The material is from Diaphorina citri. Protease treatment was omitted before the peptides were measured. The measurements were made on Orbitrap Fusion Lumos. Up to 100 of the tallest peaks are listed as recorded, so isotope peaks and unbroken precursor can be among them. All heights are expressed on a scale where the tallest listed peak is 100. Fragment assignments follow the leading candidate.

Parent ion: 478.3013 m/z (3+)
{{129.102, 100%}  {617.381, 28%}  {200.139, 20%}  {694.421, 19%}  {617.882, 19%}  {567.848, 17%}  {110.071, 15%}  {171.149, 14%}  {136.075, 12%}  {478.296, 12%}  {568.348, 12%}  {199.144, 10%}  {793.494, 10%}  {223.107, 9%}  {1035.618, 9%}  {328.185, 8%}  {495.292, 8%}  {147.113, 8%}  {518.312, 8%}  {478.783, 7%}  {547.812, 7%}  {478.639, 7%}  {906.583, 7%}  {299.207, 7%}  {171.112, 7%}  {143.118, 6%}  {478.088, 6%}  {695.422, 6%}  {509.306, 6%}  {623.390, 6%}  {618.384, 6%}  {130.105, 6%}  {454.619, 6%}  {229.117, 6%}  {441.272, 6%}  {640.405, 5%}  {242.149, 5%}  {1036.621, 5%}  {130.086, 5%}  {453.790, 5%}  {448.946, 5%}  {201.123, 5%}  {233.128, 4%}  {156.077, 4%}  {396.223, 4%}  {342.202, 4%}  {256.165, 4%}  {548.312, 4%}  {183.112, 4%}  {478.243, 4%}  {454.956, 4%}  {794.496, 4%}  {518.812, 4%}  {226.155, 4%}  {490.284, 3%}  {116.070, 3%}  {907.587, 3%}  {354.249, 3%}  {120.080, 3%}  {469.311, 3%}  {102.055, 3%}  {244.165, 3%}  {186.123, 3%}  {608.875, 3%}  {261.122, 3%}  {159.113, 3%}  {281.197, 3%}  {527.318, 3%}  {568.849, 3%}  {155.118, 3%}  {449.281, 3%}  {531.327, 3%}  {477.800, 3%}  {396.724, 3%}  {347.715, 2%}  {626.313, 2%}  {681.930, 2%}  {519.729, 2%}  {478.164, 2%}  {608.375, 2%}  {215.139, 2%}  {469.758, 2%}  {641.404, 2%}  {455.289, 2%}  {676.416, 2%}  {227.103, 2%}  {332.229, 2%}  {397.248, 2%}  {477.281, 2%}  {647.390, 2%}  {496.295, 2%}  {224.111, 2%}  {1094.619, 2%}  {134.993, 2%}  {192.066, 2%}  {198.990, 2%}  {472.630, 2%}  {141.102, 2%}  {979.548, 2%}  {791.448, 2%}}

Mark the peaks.
imm(E) (102.06); y1-H2O (129.10); y1-NH3 (130.09); y1-H2O iso1 (130.11); imm(Y) (136.08); b3-H2O++ (141.10); y1 (147.11); b2-NH3 (183.11); b2 (200.14); b3-H2O (281.20); b3 (299.21); internal-VVE (328.19); y3 (332.23); internal-VEL (342.20); y6++ (347.72); y7++ (397.25); internal-VVEL (441.27); y8++ (453.79); y12+++ (454.62); y12+++ iso1 (454.96); y12+++ iso2 (455.29); precursor-NH3+++ (472.63); y4-H2O (477.28); y4 (495.29); y4 iso1 (496.30); b5-H2O (509.31); y9++ (518.31); y9++ iso1 (518.81); b5 (527.32); y10++ (567.85); y10++ iso1 (568.35); y10++ iso2 (568.85); y11-H2O++ (608.38); y11-H2O++ iso1 (608.88); y11++ (617.38); y11++ iso1 (617.88); y11++ iso2 (618.38); y5 (623.39); b6 (640.41); b6 iso1 (641.40); y6 (694.42); y6 iso1 (695.42); y7 (793.49); y7 iso1 (794.50); y8 (906.58); y8 iso1 (907.59); y9 (1035.62); y9 iso1 (1036.62)

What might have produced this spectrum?
1. AKVVELVAKYGKK (99%)